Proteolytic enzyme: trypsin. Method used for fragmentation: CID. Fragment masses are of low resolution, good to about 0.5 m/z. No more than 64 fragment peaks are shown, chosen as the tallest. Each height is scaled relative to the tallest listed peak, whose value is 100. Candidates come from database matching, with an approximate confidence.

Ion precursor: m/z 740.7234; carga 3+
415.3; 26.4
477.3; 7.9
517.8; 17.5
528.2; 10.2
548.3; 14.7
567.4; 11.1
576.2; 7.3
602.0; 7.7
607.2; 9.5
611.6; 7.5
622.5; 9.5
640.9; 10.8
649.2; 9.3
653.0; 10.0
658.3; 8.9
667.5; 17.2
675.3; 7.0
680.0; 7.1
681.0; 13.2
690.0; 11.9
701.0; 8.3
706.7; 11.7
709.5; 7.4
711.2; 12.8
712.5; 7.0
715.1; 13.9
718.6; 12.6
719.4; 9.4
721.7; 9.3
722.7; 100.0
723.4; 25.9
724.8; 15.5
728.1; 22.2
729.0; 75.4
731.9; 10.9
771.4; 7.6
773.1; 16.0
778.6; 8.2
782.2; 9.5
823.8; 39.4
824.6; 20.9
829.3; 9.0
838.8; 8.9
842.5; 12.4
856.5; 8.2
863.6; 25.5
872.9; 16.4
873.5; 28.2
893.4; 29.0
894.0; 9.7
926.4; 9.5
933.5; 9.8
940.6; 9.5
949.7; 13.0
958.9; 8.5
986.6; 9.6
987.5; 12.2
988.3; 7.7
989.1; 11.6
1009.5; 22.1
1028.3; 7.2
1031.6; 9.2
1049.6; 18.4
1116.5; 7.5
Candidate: ALTTSAIAIDTIGVDETATATGK (prob. 0.99)
Modifications: none
Elemental formula: C94H162N24O37
Precursor mass error: -2.2 ppm
Bonds covered: 9 of 22
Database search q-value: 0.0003
From protein: Uncharacterized protein (SAMN02745229_02553, A0A1M5ZQ16)
Position in protein: 2-24
Protein's organism: Butyrivibrio fibrisolvens
Residues the ladder does not order: A1-A6, A8-I9, D10-I12, G13-V14, T19-K23
Assignments:
- 893.4: y9
- 1049.6: y11
- 548.3: y6
- 842.5: b9
- 690.0: y14++
- 782.2: y16++
- 649.2: y7
- 838.8: y17++
- 658.3: b7
- 778.6: y8
- 477.3: y5